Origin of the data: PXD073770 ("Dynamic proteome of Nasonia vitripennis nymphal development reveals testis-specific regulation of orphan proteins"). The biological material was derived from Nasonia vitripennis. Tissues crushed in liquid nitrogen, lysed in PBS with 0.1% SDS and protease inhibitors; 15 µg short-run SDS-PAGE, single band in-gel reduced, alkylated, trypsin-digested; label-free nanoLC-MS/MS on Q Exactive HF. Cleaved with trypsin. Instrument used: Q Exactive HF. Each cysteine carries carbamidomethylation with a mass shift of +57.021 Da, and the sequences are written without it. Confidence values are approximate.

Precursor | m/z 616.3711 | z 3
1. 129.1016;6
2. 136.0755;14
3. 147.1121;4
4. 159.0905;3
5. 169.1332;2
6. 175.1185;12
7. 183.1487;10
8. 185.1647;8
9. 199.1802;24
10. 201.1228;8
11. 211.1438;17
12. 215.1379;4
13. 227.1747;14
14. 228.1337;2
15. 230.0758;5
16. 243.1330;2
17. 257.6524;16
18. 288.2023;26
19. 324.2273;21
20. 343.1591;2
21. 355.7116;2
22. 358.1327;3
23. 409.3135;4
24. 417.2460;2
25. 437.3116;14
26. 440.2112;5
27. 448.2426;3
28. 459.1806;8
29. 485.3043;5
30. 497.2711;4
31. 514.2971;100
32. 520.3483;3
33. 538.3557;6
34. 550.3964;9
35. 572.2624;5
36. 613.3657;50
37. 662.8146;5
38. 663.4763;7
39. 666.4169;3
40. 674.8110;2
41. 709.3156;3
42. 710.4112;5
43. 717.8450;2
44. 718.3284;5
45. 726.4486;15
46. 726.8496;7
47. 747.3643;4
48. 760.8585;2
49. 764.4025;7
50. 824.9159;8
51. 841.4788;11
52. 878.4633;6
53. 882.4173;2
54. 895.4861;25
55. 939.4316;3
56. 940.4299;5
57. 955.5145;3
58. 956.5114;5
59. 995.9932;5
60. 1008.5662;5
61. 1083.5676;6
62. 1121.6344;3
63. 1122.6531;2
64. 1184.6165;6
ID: LLPLLLTGANDIVPEIR [very strong, 99%]
Mass error: -0.7 ppm; Bonds covered: 14 of 16; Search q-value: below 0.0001; Order taken from the database: G8-A9
What each peak is:
175.12,y1
183.15,LP-CO internal
199.18,a2
211.14,LP internal
215.14,LT internal
227.17,b2
230.08,ND internal
243.13,EI internal
257.65,y4 2+
288.20,y2
324.23,b3
343.16,NDI internal
358.13,GAND internal
409.31,a4
417.25,y3
437.31,b4
497.27,y4-NH3
514.30,y4
538.36,PLLLT internal
550.40,b5
613.37,y5
663.48,b6
726.45,y6
841.48,y7
955.51,y8
1083.57,y10
1184.62,y11